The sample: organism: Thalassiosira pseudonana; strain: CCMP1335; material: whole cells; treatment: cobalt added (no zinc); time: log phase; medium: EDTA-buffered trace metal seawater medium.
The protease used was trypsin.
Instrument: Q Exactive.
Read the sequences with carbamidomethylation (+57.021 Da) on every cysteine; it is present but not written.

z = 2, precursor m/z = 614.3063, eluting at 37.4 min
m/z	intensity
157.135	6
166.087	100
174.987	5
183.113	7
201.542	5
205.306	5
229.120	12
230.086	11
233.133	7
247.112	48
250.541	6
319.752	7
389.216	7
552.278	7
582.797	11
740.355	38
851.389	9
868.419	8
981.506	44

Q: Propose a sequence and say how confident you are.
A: VM[Oxidation]LQSTYGNAK
Confidence: high

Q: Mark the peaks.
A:
183.11 → b(2)-CH4SO
247.11 → b(2)
389.22 → y(4)
552.28 → y(5)
740.36 → y(7)
851.39 → y(8)-NH3
868.42 → y(8)
981.51 → y(9)

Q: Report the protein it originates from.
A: Mitochondrial carrier protein (THAPSDRAFT_38890, B8CGK8, Thalassiosira pseudonana), residues 213 to 223.

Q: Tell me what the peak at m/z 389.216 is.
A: The peak at m/z 389.216 is assigned to y(4), which represents the last 4 residues (GNAK), charge 1+.

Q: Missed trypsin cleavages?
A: Zero.

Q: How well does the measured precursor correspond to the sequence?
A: The calculated m/z comes out at 614.3055, for an error of +1.2 ppm.